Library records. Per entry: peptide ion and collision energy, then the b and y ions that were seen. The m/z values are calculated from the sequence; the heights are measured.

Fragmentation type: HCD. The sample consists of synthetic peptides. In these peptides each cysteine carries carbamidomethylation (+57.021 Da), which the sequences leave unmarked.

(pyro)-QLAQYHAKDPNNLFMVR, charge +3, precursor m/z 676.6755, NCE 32
175.119 22 y1
203.118 2 y3²⁺
225.123 4 b2
274.187 8 y2
296.160 14 b3
405.228 25 y3
424.219 18 b4
495.763 20 y8²⁺
519.754 9 b9²⁺
552.296 100 y4
568.280 3 b10²⁺
587.282 7 b5
625.302 21 b11²⁺
652.843 10 y11²⁺
665.380 35 y5
682.323 7 b12²⁺
721.372 21 y12²⁺
724.341 14 b6
738.865 4 b13²⁺
779.423 31 y6
795.378 13 b7
802.904 9 y13²⁺
812.399 6 b14²⁺
866.933 2 y14²⁺
893.466 14 y7
902.452 2 y15²⁺
923.473 6 b8
990.519 32 y8
1038.500 20 b9
1105.546 8 y9
1233.641 4 y10
1249.596 3 b11
1304.678 4 y11

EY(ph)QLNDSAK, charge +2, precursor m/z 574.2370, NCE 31
147.113 22 y1
218.150 18 y2
305.182 39 y3
373.080 12 b2
420.209 43 y4
501.138 8 b3
534.252 100 y5
614.222 2 b4
647.336 74 y6
775.394 26 y7
1018.424 6 y8

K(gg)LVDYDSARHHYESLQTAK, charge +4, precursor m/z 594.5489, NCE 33
147.113 24 y1
218.150 15 y2
319.198 18 y3
356.229 13 b2
447.256 6 y4
455.298 7 b3
470.243 4 y8²⁺
479.573 4 b11³⁺
509.927 24 y13³⁺
533.927 4 b12³⁺
538.772 27 y9²⁺
560.340 6 y5
570.325 10 b4
602.624 36 y15³⁺
605.952 5 b14³⁺
607.302 4 y10²⁺
640.966 26 y16³⁺
643.646 4 b15³⁺
647.372 34 y6
650.326 15 b10²⁺
673.989 100 y17³⁺
685.352 7 y11²⁺
711.684 26 y18³⁺
718.855 9 b11²⁺
720.871 4 y12²⁺
764.387 25 y13²⁺
776.415 46 y7
821.900 33 y14²⁺
848.415 6 b6
864.908 4 b13²⁺
903.432 28 y15²⁺
908.424 7 b14²⁺
939.478 35 y8
960.945 50 y16²⁺
1010.480 21 y17²⁺
1067.022 10 y18²⁺

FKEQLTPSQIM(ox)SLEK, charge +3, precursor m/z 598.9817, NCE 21
147.113 4 y1
276.155 2 y2
276.171 2 b2
312.157 1 y5²⁺
323.682 1 b5²⁺
368.699 5 y6²⁺
374.205 20 b6²⁺
422.732 4 b7²⁺
432.728 4 y7²⁺
466.248 8 b8²⁺
476.271 6 y4
524.771 100 y9²⁺
530.277 7 b9²⁺
533.272 2 b4
575.295 17 y10²⁺
586.819 4 b10²⁺
623.307 18 y5
646.356 12 b5
660.337 2 b11²⁺
736.391 19 y6
747.404 39 b6
760.387 2 y13²⁺
824.916 2 b14²⁺
864.450 10 y7
931.488 2 b8
951.482 6 y8
1048.534 28 y9
1059.547 4 b9

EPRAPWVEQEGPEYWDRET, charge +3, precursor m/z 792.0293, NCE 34
120.066 14 y1
227.103 58 b2
383.204 16 b3
405.209 57 y3
454.241 12 b4
520.236 40 y4
548.241 24 y8²⁺
706.315 77 y5
737.373 71 b6
836.441 58 b7
869.379 89 y6
965.484 52 b8
998.421 29 y7
1093.542 14 b9
1095.474 71 y8
1152.496 100 y9
1222.585 19 b10
1279.607 20 b11
1281.538 33 y10

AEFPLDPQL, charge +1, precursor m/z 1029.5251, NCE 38
132.102 3 y1
201.087 53 b2
260.160 31 y2
348.155 10 b3
357.213 100 y3
445.208 4 b4
472.240 9 y4
558.292 1 b5
682.377 5 y6

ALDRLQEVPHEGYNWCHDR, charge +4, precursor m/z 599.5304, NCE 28
175.119 15 y1
185.128 7 b2
214.106 3 y3²⁺
290.146 8 y2
294.121 3 y4²⁺
349.203 3 b6²⁺
387.161 10 y5²⁺
413.725 16 b7²⁺
427.205 30 y3
430.226 1 b11³⁺
456.257 1 b4
458.520 11 y10³⁺
463.259 5 b8²⁺
490.870 67 y11³⁺
523.893 15 y12³⁺
554.225 8 y8²⁺
580.315 10 b10²⁺
587.235 36 y4
603.629 3 b15³⁺
618.746 18 y9²⁺
644.836 7 b11²⁺
673.347 3 b12²⁺
687.276 36 y10²⁺
697.399 12 b6
735.802 100 y11²⁺
737.664 32 y17³⁺
741.001 7 b18³⁺
754.878 11 b13²⁺
773.315 8 y5
775.359 12 y18³⁺
811.900 49 b14²⁺
826.442 74 b7
887.358 3 y6
904.939 8 b15²⁺
925.510 48 b8
1107.443 5 y8
1236.485 7 y9